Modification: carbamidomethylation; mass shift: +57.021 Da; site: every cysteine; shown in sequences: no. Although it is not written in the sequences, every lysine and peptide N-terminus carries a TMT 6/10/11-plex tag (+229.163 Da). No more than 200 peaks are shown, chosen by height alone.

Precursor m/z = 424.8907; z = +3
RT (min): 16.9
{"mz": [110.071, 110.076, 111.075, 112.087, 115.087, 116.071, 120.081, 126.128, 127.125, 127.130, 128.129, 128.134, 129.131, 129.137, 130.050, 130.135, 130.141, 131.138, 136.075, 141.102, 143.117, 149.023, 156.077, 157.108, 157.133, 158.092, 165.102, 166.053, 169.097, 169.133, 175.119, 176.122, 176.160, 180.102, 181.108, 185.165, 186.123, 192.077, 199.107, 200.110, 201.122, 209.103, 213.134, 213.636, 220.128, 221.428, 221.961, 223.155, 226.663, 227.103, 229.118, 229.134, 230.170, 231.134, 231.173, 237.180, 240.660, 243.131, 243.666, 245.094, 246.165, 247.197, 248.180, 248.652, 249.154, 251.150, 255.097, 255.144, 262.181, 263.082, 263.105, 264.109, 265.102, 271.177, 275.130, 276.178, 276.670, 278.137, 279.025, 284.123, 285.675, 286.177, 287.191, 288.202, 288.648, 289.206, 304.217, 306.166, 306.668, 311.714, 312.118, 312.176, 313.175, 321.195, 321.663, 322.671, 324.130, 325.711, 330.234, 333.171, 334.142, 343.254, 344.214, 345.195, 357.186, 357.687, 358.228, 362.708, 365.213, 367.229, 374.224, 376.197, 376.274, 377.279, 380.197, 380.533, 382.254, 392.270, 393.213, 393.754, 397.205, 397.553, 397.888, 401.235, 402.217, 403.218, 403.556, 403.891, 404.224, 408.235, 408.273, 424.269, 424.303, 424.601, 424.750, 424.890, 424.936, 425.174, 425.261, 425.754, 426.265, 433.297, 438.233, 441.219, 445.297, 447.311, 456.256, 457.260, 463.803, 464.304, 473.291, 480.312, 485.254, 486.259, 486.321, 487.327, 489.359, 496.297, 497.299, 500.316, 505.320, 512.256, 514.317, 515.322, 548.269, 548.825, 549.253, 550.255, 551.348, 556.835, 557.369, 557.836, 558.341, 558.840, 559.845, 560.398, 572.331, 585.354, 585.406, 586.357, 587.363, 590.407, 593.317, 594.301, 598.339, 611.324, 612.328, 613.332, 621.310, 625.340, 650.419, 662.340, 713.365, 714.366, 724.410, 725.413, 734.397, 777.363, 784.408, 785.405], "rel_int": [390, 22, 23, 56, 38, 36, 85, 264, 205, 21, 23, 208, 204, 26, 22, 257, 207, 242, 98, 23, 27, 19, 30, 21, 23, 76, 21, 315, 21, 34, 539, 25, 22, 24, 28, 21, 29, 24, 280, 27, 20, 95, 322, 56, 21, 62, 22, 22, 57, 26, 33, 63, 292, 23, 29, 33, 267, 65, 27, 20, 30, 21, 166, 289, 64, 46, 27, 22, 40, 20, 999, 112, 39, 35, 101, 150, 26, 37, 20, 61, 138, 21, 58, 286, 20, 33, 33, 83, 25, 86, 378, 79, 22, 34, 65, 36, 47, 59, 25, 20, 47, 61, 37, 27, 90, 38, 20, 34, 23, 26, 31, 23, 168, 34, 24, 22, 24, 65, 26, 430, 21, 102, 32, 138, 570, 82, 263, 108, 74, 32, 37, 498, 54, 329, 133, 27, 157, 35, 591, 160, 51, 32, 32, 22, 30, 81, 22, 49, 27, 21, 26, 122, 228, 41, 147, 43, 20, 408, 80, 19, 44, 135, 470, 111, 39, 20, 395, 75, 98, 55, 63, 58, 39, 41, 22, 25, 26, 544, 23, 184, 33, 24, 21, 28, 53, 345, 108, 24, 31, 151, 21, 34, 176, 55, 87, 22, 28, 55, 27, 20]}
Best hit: GDM(+15.99)LDAHLR
Conf.: 99%
Mods: oxidation on M3 | Formula: C50[13C]4H90N15[15N]O17S | Explained intensity: 40% | Cleavages seen: 8 of 8 | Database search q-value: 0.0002 | Observed mass: 1271.650 Da
Ion assignments: 110.071: H immonium; 111.075: H immonium iso1; 112.087: R-NH3 immonium; 126.128: tag reporter; 127.125: tag reporter; 127.130: tag reporter; 128.129: tag reporter; 128.134: tag reporter; 129.131: tag reporter; 129.137: tag reporter; 130.135: tag reporter; 130.141: tag reporter; 131.138: tag reporter; 157.108: y(1)-H2O; 158.092: y(1)-NH3; 175.119: y(1); 176.122: y(1) iso1; 213.134: y(3) 2+; 213.636: y(3) 2+ iso1; 230.170: tag ion; 231.173: tag ion iso1; 248.652: y(4) 2+; 249.154: y(4) 2+ iso1; 271.177: y(2)-NH3; 287.191: b(1); 288.202: y(2); 289.206: y(2) iso1; 306.166: y(5) 2+; 306.668: y(5) 2+ iso1; 324.130: internal DAH; 362.708: y(6) 2+; 374.224: a(2); 402.217: b(2); 403.218: b(2) iso1; 403.556: parent-CH4SO 3+; 403.891: parent-CH4SO 3+ iso1; 404.224: parent-CH4SO 3+ iso2; 408.235: y(3)-NH3; 424.890: parent 3+; 485.254: b(3)-CH4SO; 486.259: b(3)-CH4SO iso1; 496.297: y(4); 497.299: y(4) iso1; 549.253: b(3); 550.255: b(3) iso1; 593.317: y(5)-H2O; 594.301: y(5)-NH3; 598.339: b(4)-CH4SO; 611.324: y(5); 612.328: y(5) iso1; 613.332: y(5) iso2; 662.340: b(4); 713.365: b(5)-CH4SO; 714.366: b(5)-CH4SO iso1; 724.410: y(6); 725.413: y(6) iso1; 777.363: b(5)

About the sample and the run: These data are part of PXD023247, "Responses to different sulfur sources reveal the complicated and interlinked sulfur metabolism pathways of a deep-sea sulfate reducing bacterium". organism=Oceanidesulfovibrio marinus. Cleaved with trypsin. Tandem mass spectra were obtained on Q Exactive Plus by means of HCD fragmentation.